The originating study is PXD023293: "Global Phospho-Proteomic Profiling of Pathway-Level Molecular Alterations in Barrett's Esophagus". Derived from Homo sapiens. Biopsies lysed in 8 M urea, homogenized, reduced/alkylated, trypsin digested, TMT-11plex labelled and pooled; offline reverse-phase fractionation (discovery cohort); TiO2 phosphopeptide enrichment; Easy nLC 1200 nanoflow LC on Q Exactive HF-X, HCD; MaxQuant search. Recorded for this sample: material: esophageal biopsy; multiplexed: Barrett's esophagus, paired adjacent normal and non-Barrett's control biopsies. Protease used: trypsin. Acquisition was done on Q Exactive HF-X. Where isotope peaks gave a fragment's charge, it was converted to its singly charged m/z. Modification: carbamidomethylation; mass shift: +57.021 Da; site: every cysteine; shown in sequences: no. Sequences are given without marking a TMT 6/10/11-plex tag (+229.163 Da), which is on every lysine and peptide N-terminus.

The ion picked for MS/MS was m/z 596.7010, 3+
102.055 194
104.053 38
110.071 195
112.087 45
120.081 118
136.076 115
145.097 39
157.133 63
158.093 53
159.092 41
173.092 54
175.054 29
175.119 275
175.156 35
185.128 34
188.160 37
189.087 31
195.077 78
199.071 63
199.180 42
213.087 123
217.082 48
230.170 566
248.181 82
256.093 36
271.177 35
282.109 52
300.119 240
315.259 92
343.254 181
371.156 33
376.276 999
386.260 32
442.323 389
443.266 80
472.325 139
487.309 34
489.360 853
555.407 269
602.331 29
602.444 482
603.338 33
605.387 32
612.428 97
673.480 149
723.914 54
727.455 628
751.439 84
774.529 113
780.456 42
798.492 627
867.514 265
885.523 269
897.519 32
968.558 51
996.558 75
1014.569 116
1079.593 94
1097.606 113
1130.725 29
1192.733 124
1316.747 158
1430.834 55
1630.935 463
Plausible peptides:
* IVIGDASETALLK - 0.99
Mods: only the fixed ones | Chemical formula: C75[13C]8H144N16[15N]2O24 | Precursor error: +0.1 ppm | Explained intensity: 68% | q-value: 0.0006 | From protein: Potassium-transporting ATPase alpha chain 1 (ATP4A, P20648) | Residues: 457-469 | Organism: Homo sapiens | Measured neutral mass: 1787.081 Da
What each peak is: 376.276 [y1+ +K], 489.360 [y2+ +L], 602.444 [y3+ +L], 673.480 [y4+ +A], 774.529 [y5+ +T], 343.254 [b1+ +I], 442.323 [b2+ +V], 555.407 [b3+ +I], 612.428 [b4+ +G], 727.455 [b5+ +D], 798.492 [b6+ +A], 885.523 [b7+ +S], 1014.569 [b8+ +E], 867.514 [b7-H2O+], 996.558 [b8-H2O+], 1097.606 [b9-H2O+], 315.259 [a1+], 145.097 [internal-TA-CO], 157.133 [internal-AL-CO], 173.092 [internal-TA], 185.128 [internal-AL], 189.087 [internal-SE-CO], 199.071 [internal-SE-H2O], 217.082 [internal-SE], 102.055 [imm E], 230.170 [intact tag]